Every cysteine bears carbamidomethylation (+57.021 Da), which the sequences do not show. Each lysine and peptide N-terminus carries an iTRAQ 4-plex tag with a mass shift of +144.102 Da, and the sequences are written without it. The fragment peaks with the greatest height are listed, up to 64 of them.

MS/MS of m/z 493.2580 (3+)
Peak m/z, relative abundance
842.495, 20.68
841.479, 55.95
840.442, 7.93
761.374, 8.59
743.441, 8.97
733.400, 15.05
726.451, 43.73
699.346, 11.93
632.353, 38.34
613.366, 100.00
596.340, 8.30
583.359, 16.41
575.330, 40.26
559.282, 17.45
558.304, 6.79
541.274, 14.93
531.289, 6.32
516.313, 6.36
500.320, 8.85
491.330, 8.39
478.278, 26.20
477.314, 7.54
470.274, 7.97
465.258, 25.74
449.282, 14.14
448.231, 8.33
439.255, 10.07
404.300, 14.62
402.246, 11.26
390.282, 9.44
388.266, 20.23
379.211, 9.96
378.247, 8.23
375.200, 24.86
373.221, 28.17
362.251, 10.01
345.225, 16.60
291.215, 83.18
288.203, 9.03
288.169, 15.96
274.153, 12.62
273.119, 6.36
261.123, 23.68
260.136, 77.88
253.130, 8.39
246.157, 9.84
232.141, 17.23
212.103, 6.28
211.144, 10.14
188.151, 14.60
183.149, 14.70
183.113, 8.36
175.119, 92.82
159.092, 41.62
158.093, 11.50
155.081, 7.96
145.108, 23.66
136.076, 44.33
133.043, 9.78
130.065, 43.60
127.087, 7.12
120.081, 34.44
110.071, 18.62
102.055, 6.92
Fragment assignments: 175.119 [y1 +R] | 478.278 [y4 +GFV] | 575.330 [y5 +P] | 288.169 [y5^2] | 632.353 [y6 +G] | 733.400 [y7 +T] | 274.153 [b1 +E] | 375.200 [b2 +T] | 559.282 [b4 +PS] | 158.093 [y1-17] | 558.304 [y5-17] | 541.274 [b4-18] | 246.157 [a1] | 531.289 [a4] | 212.103 [int(GPG)] | 102.055 [immonium E] | 120.081 [immonium F] | 159.092 [immonium W] | 145.108 [tag ion]
Call: ETPSWTGPGFVR, probability 99%
Formula: C65[13C]3H100N17[15N]O19
Explained intensity: 33%
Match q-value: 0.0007
Source protein: Laminin subunit beta-2 (Lamb2, Q61292)
Residues: 593-604
Protein's organism: Mus musculus
Precursor neutral mass: 1476.752 Da

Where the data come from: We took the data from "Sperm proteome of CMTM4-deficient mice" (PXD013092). Organism(s): Mus musculus. The sample: material: sperm; itraq mix: Cmtm4 knockout and wild type. The digestion used trypsin. Mass spectrometer: Q Exactive.